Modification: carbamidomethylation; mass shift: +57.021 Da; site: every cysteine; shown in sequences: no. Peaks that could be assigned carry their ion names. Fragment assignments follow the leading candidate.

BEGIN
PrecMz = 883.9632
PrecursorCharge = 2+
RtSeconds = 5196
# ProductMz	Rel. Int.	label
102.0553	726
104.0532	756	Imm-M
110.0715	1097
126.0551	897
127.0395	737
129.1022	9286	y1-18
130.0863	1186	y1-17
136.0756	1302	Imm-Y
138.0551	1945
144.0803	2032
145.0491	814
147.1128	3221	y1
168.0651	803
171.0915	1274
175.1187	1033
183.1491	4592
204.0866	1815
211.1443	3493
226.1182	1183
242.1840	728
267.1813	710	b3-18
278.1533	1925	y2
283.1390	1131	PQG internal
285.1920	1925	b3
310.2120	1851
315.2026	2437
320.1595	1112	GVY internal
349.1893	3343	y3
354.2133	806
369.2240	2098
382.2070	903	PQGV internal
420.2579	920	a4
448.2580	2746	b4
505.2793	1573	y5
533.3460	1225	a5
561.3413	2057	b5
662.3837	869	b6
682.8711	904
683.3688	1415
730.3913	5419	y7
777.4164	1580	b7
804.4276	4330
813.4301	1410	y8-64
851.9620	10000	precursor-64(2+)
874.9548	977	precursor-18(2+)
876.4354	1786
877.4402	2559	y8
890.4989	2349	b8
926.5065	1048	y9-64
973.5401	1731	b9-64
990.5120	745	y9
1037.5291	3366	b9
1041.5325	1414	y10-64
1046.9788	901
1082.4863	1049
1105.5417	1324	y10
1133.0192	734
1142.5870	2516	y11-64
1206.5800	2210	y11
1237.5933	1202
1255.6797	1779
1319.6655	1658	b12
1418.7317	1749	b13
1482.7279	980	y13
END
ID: KGVYLTDIM(ox)PQGVAMK
Reliability: 0.99
Formula: C78H131N19O23S2
Calculated mass: 1765.9107 Da
Precursor error: +0.7 ppm
Matched intensity: 64%
Bonds covered: 12 of 15
Organism: Mus musculus

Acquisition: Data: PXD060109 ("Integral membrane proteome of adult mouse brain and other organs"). The sample analysed here came from Mus musculus. Recorded for this sample: genotype: wild type; material: kidney; extract: integral membrane fraction (carbonate-extracted); time: adult. The proteins had been digested by trypsin.